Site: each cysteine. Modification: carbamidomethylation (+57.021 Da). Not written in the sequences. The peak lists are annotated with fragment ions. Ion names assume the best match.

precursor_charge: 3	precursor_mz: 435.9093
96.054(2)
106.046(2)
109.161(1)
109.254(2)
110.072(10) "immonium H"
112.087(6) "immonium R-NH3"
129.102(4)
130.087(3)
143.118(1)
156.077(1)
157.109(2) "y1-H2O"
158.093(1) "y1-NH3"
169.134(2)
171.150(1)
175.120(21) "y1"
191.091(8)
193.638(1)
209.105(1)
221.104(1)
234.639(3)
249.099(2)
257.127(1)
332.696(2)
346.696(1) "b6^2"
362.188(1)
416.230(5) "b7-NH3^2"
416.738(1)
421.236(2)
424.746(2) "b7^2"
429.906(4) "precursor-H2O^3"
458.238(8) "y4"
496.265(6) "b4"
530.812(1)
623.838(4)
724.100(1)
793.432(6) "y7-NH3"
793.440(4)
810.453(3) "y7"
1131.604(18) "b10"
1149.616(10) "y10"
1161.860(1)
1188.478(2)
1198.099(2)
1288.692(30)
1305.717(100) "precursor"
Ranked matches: {"RTTHPVRPADR": 0.99}
Mods: none; Formula: C54H92N22O16; Protein's organism: Streptomyces rimosus; Measured neutral mass: 1304.706 Da

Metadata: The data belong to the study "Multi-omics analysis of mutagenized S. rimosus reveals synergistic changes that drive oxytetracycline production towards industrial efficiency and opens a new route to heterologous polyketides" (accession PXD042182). The analysed material came from Streptomyces rimosus subsp. rimosus. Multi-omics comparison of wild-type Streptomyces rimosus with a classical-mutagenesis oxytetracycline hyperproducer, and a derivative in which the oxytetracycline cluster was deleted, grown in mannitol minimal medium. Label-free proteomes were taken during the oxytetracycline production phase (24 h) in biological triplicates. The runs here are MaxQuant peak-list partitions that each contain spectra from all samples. Recorded for this sample: material: cells. The enzyme used for digestion was trypsin. These spectra were measured on Q Exactive HF. Charge deconvolution was applied to those fragments whose charge was readable.